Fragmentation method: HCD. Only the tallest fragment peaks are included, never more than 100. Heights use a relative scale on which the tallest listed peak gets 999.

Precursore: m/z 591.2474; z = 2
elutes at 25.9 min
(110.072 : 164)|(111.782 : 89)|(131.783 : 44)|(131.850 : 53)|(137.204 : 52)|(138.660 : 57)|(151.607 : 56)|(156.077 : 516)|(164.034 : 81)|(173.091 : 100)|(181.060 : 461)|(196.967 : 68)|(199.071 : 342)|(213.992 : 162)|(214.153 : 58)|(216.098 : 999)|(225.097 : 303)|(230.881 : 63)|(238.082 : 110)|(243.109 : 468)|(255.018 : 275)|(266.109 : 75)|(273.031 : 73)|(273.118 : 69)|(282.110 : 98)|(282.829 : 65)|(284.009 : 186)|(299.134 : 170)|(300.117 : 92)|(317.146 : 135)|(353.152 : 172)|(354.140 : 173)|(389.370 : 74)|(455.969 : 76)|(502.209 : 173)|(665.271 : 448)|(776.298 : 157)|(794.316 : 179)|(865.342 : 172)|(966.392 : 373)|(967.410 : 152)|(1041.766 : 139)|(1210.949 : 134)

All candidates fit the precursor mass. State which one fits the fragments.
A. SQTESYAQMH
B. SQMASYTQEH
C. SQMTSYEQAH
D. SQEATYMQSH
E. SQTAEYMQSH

Answer: E
Matched fragment ions of the b and y series: 5 for A, 3 for B, 3 for C, 6 for D and 9 for E.

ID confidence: 99%
Peak assignments: 110.072 (imm. H), 156.077 (y1), 173.091 (TA internal), 199.071 (b2-NH3), 216.098 (b2), 225.097 (y2-H2O), 243.109 (y2), 299.134 (b3-H2O), 300.117 (b3-NH3), 317.146 (b3), 353.152 (y3-H2O), 354.140 (y3-NH3), 502.209 (y4), 665.271 (y5), 776.298 (y6-H2O), 794.316 (y6), 865.342 (y7), 966.392 (y8)